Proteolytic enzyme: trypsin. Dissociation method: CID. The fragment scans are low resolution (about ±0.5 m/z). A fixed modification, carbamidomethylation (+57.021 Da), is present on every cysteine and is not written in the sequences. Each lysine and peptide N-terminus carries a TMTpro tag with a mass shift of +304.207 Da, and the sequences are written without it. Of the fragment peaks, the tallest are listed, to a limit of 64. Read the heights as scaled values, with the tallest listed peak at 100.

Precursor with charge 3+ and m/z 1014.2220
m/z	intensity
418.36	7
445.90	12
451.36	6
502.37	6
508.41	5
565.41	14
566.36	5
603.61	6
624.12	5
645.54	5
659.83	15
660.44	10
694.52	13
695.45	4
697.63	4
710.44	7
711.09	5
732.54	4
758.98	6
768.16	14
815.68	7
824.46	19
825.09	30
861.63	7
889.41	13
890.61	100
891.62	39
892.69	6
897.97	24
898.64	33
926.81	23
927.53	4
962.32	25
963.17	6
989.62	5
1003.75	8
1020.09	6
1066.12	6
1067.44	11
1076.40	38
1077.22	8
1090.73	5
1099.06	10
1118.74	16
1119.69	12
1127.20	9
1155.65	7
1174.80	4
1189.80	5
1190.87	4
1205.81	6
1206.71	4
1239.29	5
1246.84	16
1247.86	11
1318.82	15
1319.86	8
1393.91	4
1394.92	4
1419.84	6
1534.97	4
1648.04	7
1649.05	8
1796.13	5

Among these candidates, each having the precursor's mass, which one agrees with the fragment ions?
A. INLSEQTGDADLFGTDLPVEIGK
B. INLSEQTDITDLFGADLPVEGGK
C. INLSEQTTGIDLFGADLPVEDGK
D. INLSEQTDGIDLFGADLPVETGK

Option: B; peptide: INLSEQTDITDLFGADLPVEGGK.

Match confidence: very strong, 99%
Peak labels: b1+ = 418.36; y6++ = 445.90; y1+ = 451.36; y7++ = 502.37; y2+ = 508.41; y3+ = 565.41; y3+ M+1 = 566.36; y10++ = 624.12; b3+ = 645.54; y4+ = 694.52; y4+ M+1 = 695.45; y11++ = 697.63; b4+ = 732.54; b11-H2O++ = 758.98; b11++ = 768.16; b12-H2O++ = 815.68; b12++ = 824.46; b5+ = 861.63; y6+ = 890.61; y6+ M+1 = 891.62; b13++ = 897.97; b14++ = 926.81; b15++ = 962.32; b6+ = 989.62; y7+ = 1003.75; b17-H2O++ = 1067.44; b17++ = 1076.40; y8+ = 1118.74; y8+ M+1 = 1119.69; y9+ = 1189.80; y9+ M+1 = 1190.87; b8+ = 1205.81; b8+ M+1 = 1206.71; y10+ = 1246.84; y10+ M+1 = 1247.86; b9+ = 1318.82; b9+ M+1 = 1319.86; y11+ = 1393.91; y11+ M+1 = 1394.92; b10+ = 1419.84; b11+ = 1534.97; b12+ = 1648.04; b12+ M+1 = 1649.05